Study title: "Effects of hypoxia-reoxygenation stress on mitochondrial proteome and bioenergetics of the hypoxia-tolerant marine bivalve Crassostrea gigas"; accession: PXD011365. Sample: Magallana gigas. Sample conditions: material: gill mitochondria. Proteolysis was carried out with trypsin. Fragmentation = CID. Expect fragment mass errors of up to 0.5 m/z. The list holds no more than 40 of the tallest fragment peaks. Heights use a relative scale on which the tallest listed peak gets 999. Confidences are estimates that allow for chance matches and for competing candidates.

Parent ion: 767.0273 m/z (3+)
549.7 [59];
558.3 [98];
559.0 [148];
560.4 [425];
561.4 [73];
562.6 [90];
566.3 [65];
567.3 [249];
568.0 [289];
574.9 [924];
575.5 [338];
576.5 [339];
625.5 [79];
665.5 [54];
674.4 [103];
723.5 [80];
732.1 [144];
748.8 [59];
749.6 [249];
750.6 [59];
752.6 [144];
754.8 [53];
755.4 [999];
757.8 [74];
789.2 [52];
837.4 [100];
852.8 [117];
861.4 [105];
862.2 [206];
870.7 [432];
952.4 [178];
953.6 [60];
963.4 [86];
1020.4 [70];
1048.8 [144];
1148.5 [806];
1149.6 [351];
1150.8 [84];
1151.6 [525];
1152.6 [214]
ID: LFDRGPYNSTPVDNYPSGDGK (90%)
Modified residues: none | Formula: C101H147N27O35 | Precursor error: +2.1 ppm | Share of listed intensity explained: 62% | Precursor neutral mass: 2298.060 Da | Stretches of unproven order: L1-N8, P11-V12, P16-D19, G20-K21
Peak identities:
574.9 → y(11)²⁺
1148.5 → y(11)
1151.6 → b(10)
870.7 → b(15)²⁺
560.4 → y(6)
1149.6 → y(11)+i
576.5 → b(10)²⁺
567.3 → b(10)-H2O²⁺
1152.6 → b(10)+i
952.4 → y(9)
732.1 → b(13)²⁺
1048.8 → b(19)²⁺
861.4 → b(15)-H2O²⁺
674.4 → b(12)²⁺
837.4 → y(8)
963.4 → b(8)
625.5 → y(12)²⁺
561.4 → y(6)+i
953.6 → y(9)+i
665.5 → b(12)-H2O²⁺
789.2 → b(14)²⁺